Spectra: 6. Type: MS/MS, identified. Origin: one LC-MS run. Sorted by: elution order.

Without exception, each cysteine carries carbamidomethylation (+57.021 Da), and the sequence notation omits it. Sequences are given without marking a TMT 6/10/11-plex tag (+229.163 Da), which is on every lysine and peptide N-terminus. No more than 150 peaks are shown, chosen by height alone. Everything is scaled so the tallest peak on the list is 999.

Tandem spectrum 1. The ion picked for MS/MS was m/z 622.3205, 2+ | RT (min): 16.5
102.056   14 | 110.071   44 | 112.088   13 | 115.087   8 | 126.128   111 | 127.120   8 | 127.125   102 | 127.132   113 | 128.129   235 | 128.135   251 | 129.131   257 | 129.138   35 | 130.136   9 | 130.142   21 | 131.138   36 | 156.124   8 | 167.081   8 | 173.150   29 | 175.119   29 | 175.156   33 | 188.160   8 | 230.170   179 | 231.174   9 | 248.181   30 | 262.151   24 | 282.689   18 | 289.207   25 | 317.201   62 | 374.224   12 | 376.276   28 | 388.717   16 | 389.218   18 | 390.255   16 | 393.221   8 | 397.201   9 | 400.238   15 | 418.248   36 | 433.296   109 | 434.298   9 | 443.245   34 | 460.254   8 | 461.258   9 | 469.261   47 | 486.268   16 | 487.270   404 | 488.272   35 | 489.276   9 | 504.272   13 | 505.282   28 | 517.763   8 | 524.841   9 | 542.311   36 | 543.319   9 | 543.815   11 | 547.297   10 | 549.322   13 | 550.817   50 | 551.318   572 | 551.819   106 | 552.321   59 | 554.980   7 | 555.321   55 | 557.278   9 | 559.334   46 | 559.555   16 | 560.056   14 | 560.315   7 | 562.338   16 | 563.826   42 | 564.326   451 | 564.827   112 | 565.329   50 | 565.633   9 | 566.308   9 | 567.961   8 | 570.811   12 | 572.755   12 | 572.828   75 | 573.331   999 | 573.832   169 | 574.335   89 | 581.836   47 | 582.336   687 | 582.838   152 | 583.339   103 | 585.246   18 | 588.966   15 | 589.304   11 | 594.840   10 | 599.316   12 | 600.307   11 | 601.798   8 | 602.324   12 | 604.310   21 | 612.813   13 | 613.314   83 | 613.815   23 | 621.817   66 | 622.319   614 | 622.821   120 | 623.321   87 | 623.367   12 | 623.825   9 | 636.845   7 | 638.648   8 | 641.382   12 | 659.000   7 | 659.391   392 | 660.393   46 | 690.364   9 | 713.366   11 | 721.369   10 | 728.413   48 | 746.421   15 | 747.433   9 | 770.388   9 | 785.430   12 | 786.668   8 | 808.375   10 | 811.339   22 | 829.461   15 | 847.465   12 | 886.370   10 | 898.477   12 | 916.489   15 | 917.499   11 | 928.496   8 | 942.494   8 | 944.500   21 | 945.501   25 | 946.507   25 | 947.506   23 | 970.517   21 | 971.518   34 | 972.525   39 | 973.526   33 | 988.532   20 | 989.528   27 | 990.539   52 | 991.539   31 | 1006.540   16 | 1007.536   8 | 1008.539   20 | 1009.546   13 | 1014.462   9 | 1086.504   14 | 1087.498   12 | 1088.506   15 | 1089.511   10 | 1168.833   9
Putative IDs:
#1 STS(+79.97)PEGK [fairly high, 95%]
Taxon: Danio rerio
Fragment matches: imm. E 102.056, reporter ion 126.128, reporter ion 127.120, reporter ion 127.125, reporter ion 127.132, reporter ion 128.129, reporter ion 128.135, reporter ion 129.131, reporter ion 129.138, reporter ion 130.136, reporter ion 130.142, reporter ion 131.138, whole tag 230.170, whole tag isotope 231.174, a1 289.207, b1 317.201, y1 376.276, a2 390.255, b2-H2O 400.238, b2 418.248, y2 433.296, y2 isotope 434.298, b3-H3PO4 487.270, b3-H3PO4 isotope 488.272, b3-H3PO4 2nd isotope 489.276, y3 562.338, precursor-H3PO4 2+ 573.331, precursor-H3PO4 2+ isotope 573.832, precursor-H3PO4 2+ 2nd isotope 574.335, b3 585.246, precursor-H2O 2+ 613.314, precursor-H2O 2+ isotope 613.815, precursor 2+ 622.319, precursor 2+ isotope 622.821, precursor 2+ 2nd isotope 623.321, precursor 2+ 3rd isotope 623.825, y4-H2O 641.382, y4 659.391, y4 isotope 660.393, b5-H3PO4 713.366, y5-H3PO4 728.413, b6-H3PO4 770.388, y5-H2O 808.375, b5 811.339, y6-H3PO4 829.461

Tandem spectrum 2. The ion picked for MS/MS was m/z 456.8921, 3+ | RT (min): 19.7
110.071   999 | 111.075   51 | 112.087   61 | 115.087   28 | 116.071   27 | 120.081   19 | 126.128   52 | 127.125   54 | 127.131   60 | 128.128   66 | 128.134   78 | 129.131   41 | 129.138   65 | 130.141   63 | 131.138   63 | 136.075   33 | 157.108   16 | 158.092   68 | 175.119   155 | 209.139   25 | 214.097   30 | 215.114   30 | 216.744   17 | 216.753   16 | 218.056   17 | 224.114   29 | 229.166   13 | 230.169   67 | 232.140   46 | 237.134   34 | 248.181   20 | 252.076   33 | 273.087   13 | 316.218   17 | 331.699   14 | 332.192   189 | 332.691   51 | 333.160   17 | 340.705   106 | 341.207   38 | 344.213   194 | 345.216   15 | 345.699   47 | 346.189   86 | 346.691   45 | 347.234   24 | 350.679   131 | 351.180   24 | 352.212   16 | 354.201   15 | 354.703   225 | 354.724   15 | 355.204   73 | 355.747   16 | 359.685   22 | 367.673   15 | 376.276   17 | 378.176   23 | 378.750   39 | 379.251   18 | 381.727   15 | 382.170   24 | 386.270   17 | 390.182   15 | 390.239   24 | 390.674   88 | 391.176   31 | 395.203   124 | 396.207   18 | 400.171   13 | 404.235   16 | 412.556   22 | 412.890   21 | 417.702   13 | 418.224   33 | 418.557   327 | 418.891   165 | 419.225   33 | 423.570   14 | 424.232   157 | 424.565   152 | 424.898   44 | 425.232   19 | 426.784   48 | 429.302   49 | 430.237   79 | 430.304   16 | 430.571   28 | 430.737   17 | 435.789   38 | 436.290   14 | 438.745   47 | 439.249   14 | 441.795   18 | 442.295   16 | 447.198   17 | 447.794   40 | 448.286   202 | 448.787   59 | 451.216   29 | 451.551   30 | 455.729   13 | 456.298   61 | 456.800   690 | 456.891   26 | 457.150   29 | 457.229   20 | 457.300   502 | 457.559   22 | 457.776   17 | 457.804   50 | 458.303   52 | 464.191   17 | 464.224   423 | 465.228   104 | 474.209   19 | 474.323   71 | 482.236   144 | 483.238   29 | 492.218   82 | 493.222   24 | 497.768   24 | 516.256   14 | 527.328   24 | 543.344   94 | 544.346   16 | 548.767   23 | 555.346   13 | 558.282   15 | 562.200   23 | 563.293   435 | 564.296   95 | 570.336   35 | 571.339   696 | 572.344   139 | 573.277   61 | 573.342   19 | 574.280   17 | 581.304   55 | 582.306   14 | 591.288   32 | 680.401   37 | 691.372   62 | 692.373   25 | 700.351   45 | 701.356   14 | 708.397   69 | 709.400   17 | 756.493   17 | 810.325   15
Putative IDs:
#1 NLNHVS(+79.97)YGR [high, 99%]
Fragment matches: imm. H 110.071, imm. H isotope 111.075, imm. R-NH3 112.087, reporter ion 126.128, reporter ion 127.125, reporter ion 127.131, reporter ion 128.128, reporter ion 128.134, reporter ion 129.131, reporter ion 129.138, reporter ion 130.141, reporter ion 131.138, imm. Y 136.075, y1-H2O 157.108, y1-NH3 158.092, y1 175.119, internal HV-CO 209.139, y2-NH3 215.114, whole tag 230.169, y2 232.140, internal HV 237.134, a1 316.218, b1 344.213, b1 isotope 345.216, b4-H2O 2+ 345.699, b4-NH3 2+ 346.189, b4-NH3 2+ isotope 346.691, y6-H3PO4 2+ 350.679, internal NHV 351.180, b4 2+ 354.703, b4 2+ isotope 355.204, y3-NH3 378.176, y3 395.203, y3 isotope 396.207, b5 2+ 404.235, precursor-H3PO4 3+ 424.232, precursor-H3PO4 3+ isotope 424.565, precursor-H3PO4 3+ 2nd isotope 424.898, precursor-H3PO4 3+ 3rd isotope 425.232, a2 429.302, a2 isotope 430.304, b6-H3PO4 2+ 438.745, b6-H3PO4 2+ isotope 439.249, precursor-NH3 3+ 451.216, precursor-NH3 3+ isotope 451.551, precursor 3+ 456.891, precursor 3+ isotope 457.229, precursor 3+ 2nd isotope 457.559, y4-H3PO4 464.224, y4-H3PO4 isotope 465.228, a3 543.344, a3 isotope 544.346, y4 562.200, y5-H3PO4 563.293, y5-H3PO4 isotope 564.296, b3 571.339, b3 isotope 572.344, b3 2nd isotope 573.342, a4 680.401, b4-NH3 691.372, b4-NH3 isotope 692.373, y6-H3PO4 700.351, y6-H3PO4 isotope 701.356, b4 708.397, b4 isotope 709.400

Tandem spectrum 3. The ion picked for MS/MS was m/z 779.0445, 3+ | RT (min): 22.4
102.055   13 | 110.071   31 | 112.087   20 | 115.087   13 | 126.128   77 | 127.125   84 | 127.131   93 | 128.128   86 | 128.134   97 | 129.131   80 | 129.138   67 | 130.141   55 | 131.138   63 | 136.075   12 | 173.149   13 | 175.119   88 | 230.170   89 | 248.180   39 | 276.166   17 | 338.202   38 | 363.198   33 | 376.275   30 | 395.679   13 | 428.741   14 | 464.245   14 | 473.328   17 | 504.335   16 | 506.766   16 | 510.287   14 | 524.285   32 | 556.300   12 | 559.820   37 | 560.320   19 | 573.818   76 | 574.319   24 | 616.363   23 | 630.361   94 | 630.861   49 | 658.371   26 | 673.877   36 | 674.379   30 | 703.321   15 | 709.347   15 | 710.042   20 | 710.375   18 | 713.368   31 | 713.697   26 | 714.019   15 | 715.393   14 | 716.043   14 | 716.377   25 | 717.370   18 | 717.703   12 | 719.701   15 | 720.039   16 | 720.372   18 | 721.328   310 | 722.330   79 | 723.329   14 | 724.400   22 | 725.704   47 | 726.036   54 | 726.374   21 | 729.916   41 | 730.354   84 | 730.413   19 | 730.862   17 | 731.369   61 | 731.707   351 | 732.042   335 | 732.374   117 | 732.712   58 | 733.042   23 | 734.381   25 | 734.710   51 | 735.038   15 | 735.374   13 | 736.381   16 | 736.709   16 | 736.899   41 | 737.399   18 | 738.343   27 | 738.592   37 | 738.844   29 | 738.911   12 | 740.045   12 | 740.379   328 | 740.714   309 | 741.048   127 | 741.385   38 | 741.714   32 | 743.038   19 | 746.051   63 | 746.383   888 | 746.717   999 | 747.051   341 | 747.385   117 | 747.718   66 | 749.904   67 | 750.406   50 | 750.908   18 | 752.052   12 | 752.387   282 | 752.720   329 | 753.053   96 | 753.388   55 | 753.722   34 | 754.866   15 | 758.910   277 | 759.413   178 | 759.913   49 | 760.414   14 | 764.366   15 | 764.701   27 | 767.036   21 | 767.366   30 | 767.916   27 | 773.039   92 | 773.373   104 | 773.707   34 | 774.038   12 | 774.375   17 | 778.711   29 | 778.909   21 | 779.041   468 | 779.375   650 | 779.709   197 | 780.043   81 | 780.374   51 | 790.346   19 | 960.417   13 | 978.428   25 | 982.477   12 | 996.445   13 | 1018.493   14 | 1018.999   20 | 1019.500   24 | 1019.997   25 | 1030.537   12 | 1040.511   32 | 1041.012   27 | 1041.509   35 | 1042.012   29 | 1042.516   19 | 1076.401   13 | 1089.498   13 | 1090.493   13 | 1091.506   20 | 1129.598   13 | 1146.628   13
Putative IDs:
#1 TSTRPTSSVISTS(+79.97)PCTSTR [high, 98%]
Taxon: Danio rerio
Fragment matches: imm. R-NH3 112.087, reporter ion 126.128, reporter ion 127.125, reporter ion 127.131, reporter ion 128.128, reporter ion 128.134, reporter ion 129.131, reporter ion 129.138, reporter ion 130.141, reporter ion 131.138, y1 175.119, whole tag 230.170, y2 276.166, b4 2+ 338.202, y3 363.198, y7-H3PO4 2+ 395.679, b6-NH3 2+ 428.741, y4 464.245, b8 2+ 524.285, b9 2+ 573.818, b9 2+ isotope 574.319, b10 2+ 630.361, b10 2+ isotope 630.861, b4-NH3 658.371, b11 2+ 673.877, b11 2+ isotope 674.379, y6-H2O 703.321, b12-H2O 2+ 715.393, y6 721.328, y6 isotope 722.330, y6 2nd isotope 723.329, b12 2+ 724.400, precursor-H3PO4 3+ 746.383, precursor-H3PO4 3+ isotope 746.717, precursor-H3PO4 3+ 2nd isotope 747.051, precursor-H3PO4 3+ 3rd isotope 747.385, b13-H3PO4 2+ 758.910, b13-H3PO4 2+ isotope 759.413, b13-H3PO4 2+ 2nd isotope 759.913, b13-H3PO4 2+ 3rd isotope 760.414, precursor-H2O 3+ 773.039, precursor-H2O 3+ isotope 773.373, precursor-H2O 3+ 2nd isotope 773.707, precursor-H2O 3+ 3rd isotope 774.038, precursor 3+ 779.041, precursor 3+ isotope 779.375, precursor 3+ 2nd isotope 779.709, precursor 3+ 3rd isotope 780.043, y7-H3PO4 790.346, y9-H3PO4 978.428, b8-NH3 1030.537, y9 1076.401, y10-H3PO4 1091.506, b9-NH3 1129.598, b9 1146.628

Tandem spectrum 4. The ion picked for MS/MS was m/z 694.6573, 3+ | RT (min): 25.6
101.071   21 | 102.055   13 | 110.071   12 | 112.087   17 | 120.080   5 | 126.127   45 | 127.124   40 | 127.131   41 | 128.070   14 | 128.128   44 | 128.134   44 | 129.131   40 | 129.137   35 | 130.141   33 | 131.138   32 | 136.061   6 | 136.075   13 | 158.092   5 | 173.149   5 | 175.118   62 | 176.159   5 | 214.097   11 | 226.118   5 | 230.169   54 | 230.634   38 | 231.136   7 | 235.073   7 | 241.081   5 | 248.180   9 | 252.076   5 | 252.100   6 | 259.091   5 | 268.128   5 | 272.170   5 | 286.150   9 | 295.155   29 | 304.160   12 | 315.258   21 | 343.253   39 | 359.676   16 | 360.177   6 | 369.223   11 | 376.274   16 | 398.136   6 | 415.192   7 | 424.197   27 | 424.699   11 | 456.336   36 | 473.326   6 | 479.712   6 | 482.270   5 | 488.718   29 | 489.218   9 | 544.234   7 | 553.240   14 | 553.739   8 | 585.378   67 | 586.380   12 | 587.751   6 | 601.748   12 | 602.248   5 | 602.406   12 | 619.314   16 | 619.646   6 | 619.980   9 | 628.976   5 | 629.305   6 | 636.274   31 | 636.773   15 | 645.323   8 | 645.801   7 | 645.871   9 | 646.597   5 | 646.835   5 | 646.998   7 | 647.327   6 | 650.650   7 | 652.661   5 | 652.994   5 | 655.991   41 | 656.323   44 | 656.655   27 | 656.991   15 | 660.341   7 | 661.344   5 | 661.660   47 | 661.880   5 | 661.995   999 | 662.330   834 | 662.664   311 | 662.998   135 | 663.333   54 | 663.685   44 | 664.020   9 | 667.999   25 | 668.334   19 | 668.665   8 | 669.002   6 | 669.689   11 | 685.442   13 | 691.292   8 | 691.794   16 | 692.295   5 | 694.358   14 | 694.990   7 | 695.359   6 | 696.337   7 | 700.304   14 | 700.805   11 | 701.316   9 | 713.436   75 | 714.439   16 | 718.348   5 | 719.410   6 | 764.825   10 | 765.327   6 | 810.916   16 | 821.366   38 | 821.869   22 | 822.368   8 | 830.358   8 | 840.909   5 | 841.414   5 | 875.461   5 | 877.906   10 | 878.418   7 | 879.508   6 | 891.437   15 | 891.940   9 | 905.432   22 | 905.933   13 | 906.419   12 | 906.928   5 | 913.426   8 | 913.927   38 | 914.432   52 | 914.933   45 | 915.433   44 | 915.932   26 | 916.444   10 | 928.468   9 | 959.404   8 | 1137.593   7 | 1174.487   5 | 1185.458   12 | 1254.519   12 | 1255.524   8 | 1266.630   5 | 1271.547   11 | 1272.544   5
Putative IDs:
#1 ILEQPS(+79.97)EEEEERER [high, 99%]
Taxon: Danio rerio
Fragment matches: imm. Q 101.071, imm. E 102.055, imm. R-NH3 112.087, reporter ion 126.127, reporter ion 127.124, reporter ion 127.131, reporter ion 128.128, reporter ion 128.134, reporter ion 129.131, reporter ion 129.137, reporter ion 130.141, reporter ion 131.138, y1-NH3 158.092, y1 175.118, internal QP 226.118, whole tag 230.169, y3 2+ 230.634, y3 2+ isotope 231.136, internal EE-H2O 241.081, internal EE 259.091, y2-H2O 286.150, y4 2+ 295.155, y2 304.160, a1 315.258, b1 343.253, y5 2+ 359.676, y5 2+ isotope 360.177, y6-H2O 2+ 415.192, y6 2+ 424.197, y6 2+ isotope 424.699, b2 456.336, y7-H2O 2+ 479.712, y7 2+ 488.718, y7 2+ isotope 489.218, y8-H2O 2+ 544.234, y8 2+ 553.240, y8 2+ isotope 553.739, b3 585.378, b3 isotope 586.380, y9-H3PO4 2+ 587.751, y10-H3PO4 2+ 636.274, y10-H3PO4 2+ isotope 636.773, precursor-H3PO4 3+ 661.995, precursor-H3PO4 3+ isotope 662.330, precursor-H3PO4 3+ 2nd isotope 662.664, precursor-H3PO4 3+ 3rd isotope 662.998, a4 685.442, y11-H3PO4 2+ 700.304, y11-H3PO4 2+ isotope 700.805, y5-NH3 701.316, b4 713.436, b4 isotope 714.439, y5 718.348, y12-H3PO4 2+ 764.825, y12-H3PO4 2+ isotope 765.327, y13-H3PO4 2+ 821.366, y13-H3PO4 2+ isotope 821.869, y13-H3PO4 2+ 2nd isotope 822.368, y6-NH3 830.358, b12-H3PO4 2+ 840.909, b12-H3PO4 2+ isotope 841.414, b6-H3PO4 879.508, b13-H3PO4 2+ 905.432, b13-H3PO4 2+ isotope 905.933, y7-NH3 959.404, b8-H3PO4 1137.593, y9-H3PO4 1174.487, b9-H3PO4 1266.630, y10-H3PO4 1271.547, y10-H3PO4 isotope 1272.544

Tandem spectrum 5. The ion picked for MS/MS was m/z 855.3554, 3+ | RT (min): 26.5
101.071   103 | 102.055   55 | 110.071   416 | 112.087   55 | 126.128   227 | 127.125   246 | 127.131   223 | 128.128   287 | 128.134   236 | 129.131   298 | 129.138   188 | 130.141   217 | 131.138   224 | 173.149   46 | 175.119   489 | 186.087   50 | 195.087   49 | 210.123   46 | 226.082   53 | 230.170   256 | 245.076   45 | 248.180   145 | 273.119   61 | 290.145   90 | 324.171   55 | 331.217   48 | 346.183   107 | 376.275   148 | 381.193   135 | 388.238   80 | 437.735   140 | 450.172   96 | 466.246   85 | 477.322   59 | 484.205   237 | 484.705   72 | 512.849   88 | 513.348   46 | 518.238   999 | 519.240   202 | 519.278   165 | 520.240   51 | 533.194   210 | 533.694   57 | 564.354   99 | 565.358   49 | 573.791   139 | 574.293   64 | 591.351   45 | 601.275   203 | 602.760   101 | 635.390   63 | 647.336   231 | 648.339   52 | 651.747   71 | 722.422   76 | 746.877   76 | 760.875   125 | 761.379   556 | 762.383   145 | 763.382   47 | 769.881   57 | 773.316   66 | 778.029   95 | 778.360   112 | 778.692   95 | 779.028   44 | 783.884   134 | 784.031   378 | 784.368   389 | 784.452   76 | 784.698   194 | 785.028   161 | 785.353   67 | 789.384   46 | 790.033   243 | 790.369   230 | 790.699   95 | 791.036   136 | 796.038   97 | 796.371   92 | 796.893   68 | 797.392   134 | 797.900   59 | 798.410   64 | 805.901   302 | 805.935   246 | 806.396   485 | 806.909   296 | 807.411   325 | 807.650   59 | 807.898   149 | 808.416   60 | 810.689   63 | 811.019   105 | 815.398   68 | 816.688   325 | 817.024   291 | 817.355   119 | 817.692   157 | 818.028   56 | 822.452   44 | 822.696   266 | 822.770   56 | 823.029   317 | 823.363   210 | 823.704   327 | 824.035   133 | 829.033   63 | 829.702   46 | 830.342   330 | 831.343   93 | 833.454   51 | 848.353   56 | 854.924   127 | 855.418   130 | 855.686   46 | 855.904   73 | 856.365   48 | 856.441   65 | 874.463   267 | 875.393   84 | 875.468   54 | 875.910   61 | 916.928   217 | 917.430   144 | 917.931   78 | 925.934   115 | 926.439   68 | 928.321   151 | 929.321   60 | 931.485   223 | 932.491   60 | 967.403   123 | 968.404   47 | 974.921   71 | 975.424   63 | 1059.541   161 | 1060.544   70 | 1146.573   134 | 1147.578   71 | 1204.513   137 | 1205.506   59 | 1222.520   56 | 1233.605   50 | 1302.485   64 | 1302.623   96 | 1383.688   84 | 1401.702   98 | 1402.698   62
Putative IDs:
#1 GTMQNLGQSSS(+79.97)VHGGDT(+79.97)PMDR [fairly high, 85%]
#2 GTMQNLGQSS(+79.97)SVHGGDT(+79.97)PMDR [very low, 10%]
Positional isomers that this scan does not fully resolve.
Taxon: Danio rerio
Fragment matches (best match): imm. Q 101.071, imm. H 110.071, imm. R-NH3 112.087, reporter ion 126.128, reporter ion 127.125, reporter ion 127.131, reporter ion 128.128, reporter ion 128.134, reporter ion 129.131, reporter ion 129.138, reporter ion 130.141, reporter ion 131.138, y1 175.119, internal GQ 186.087, internal HG 195.087, whole tag 230.170, y2-NH3 273.119, y2 290.145, b2 388.238, y9-H3PO4 2+ 484.205, y9-H3PO4 2+ isotope 484.705, y4 518.238, y4 isotope 519.240, b3 519.278, y4 2nd isotope 520.240, y9 2+ 533.194, y9 2+ isotope 533.694, y5-H3PO4 601.275, b4 647.336, b4 isotope 648.339, b5 761.379, b5 isotope 762.383, b5 2nd isotope 763.382, b13-H3PO4 2+ 769.881, y7-H3PO4 773.316, precursor-H3PO4 3+ 822.696, precursor-H3PO4 3+ isotope 823.029, precursor-H3PO4 3+ 2nd isotope 823.363, precursor-H3PO4 3+ 3rd isotope 823.704, y8-H3PO4 830.342, y8-H3PO4 isotope 831.343, b6 874.463, b6 isotope 875.468, y8 928.321, y8 isotope 929.321, b7 931.485, b7 isotope 932.491, y9-H3PO4 967.403, y9-H3PO4 isotope 968.404, b17-H3PO4 2+ 974.921, b17-H3PO4 2+ isotope 975.424, b8 1059.541, b8 isotope 1060.544, b9 1146.573, b9 isotope 1147.578, b10 1233.605, b11-H3PO4 1302.623, b12-H3PO4 1401.702, b12-H3PO4 isotope 1402.698

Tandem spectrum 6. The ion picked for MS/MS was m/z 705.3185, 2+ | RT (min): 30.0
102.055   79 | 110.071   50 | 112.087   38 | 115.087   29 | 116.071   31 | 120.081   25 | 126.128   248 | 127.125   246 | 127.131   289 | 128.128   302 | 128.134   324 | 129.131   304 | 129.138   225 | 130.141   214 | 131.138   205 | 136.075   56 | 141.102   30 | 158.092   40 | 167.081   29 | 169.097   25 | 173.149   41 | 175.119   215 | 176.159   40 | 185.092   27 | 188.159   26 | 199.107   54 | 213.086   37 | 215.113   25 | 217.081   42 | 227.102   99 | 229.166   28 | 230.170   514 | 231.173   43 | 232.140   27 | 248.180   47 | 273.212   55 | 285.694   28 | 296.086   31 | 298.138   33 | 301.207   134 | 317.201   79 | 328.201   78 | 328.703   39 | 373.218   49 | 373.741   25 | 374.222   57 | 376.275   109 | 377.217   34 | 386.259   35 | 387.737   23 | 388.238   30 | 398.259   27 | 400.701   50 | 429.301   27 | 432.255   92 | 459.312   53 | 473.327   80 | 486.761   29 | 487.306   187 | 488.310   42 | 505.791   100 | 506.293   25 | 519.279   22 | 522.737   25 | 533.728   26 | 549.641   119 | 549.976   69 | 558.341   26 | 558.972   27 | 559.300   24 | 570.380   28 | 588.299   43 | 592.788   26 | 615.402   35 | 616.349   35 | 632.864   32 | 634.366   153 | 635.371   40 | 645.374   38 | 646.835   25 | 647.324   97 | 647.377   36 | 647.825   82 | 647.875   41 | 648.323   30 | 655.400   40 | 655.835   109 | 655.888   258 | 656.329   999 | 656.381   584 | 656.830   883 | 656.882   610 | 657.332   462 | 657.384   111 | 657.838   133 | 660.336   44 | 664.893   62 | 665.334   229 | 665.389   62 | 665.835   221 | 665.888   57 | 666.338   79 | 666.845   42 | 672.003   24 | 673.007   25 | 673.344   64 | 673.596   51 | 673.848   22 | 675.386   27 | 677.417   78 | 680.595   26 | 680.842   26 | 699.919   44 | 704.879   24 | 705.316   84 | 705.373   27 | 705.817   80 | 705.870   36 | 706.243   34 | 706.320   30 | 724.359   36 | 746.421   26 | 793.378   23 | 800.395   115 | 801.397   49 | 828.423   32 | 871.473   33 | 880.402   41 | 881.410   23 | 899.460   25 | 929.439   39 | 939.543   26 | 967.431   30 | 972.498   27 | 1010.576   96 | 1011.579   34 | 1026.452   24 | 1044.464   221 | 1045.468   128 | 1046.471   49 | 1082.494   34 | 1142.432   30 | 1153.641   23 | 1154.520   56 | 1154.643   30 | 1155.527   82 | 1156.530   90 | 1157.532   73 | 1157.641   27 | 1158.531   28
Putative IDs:
#1 SAMS(+79.97)YESLGR [high, 99%]
Taxon: Danio rerio
Fragment matches: imm. E 102.055, imm. R-NH3 112.087, reporter ion 126.128, reporter ion 127.125, reporter ion 127.131, reporter ion 128.128, reporter ion 128.134, reporter ion 129.131, reporter ion 129.138, reporter ion 130.141, reporter ion 131.138, imm. Y 136.075, y1-NH3 158.092, y1 175.119, y2-NH3 215.113, whole tag 230.170, whole tag isotope 231.173, y2 232.140, b1 317.201, y3-NH3 328.201, b2 388.238, y4 432.255, b3 519.279, b4-H3PO4 588.299, precursor-H3PO4 2+ 656.329, precursor-H3PO4 2+ isotope 656.830, precursor-H3PO4 2+ 2nd isotope 657.332, precursor-H3PO4 2+ 3rd isotope 657.838, precursor 2+ 705.316, precursor 2+ isotope 705.817, precursor 2+ 2nd isotope 706.320, y6 724.359, y7-H3PO4 793.378, b6-H3PO4 880.402, b6-H3PO4 isotope 881.410, b7-H3PO4 967.431

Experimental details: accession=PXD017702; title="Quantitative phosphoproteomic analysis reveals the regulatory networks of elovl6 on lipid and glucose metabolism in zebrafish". Sample from Danio rerio. The study asks how loss of the fatty acid elongase elovl6 rewires lipid and glucose metabolism in zebrafish liver. Livers of wild-type and elovl6 knockout fish (three fish pooled per sample, three samples per genotype) were analysed by transcriptomics, TMT proteomics and TMT phosphoproteomics. These runs are high-pH fractions of one TMT-labelled, phosphopeptide-enriched pool holding both genotypes. Peptides were produced with trypsin as the protease. Mass spectrometer Q Exactive Plus, fragmentation HCD.